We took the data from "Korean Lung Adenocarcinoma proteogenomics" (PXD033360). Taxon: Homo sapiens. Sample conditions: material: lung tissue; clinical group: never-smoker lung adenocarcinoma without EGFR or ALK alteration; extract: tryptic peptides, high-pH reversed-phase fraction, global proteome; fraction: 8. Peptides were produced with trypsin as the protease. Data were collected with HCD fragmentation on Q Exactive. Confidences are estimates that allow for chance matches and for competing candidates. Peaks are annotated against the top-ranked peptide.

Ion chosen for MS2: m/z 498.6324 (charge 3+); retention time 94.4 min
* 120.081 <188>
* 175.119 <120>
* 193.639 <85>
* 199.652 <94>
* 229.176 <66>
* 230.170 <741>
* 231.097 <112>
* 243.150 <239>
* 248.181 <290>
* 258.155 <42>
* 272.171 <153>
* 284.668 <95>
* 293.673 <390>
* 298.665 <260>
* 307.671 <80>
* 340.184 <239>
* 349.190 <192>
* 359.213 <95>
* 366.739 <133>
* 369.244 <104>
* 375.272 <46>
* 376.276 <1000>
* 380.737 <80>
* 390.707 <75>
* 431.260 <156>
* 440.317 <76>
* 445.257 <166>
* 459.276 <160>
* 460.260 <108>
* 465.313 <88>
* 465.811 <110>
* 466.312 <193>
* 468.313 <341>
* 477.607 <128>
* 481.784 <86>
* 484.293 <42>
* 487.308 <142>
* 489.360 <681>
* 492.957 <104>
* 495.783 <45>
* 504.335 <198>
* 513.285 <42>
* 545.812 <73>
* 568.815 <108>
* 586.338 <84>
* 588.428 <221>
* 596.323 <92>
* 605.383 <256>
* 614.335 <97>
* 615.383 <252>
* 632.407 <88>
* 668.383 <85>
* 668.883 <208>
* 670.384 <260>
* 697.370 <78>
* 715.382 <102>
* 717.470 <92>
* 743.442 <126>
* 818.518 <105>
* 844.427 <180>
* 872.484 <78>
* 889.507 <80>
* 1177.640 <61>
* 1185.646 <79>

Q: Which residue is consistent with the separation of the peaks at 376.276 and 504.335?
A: The interval measures 128.059 and matches glutamine (Q), residue mass 128.059.

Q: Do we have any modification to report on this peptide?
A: Yes. The peptide carries the following: a TMT 6/10/11-plex tag on the N-terminus and a TMT 6/10/11-plex tag on K8.

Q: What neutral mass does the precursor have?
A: Multiplying (m/z − 1.00728) by 3 gives a neutral mass of 1492.875 Da.

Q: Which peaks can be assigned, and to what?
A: 376.276 y1, 230.170 cleaved tag, 468.313 b2-NH3, 605.383 y3, 615.383 b3-NH3, 504.335 y2, 120.081 imm(F), 445.257 b5^2+, 487.308 y2-NH3, 743.442 b4-NH3, 492.957 precursor-NH3^3+, 632.407 b3, 193.639 b1^2+, 380.737 b4^2+, 889.507 b5, 872.484 b5-NH3, 545.812 y7-H2O^2+, 495.783 b6^2+

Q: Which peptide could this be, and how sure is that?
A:
- [TMT6plex]-RVFQETQK[TMT6plex] - very strong

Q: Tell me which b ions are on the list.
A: b1, b3, b4, b5 and b6.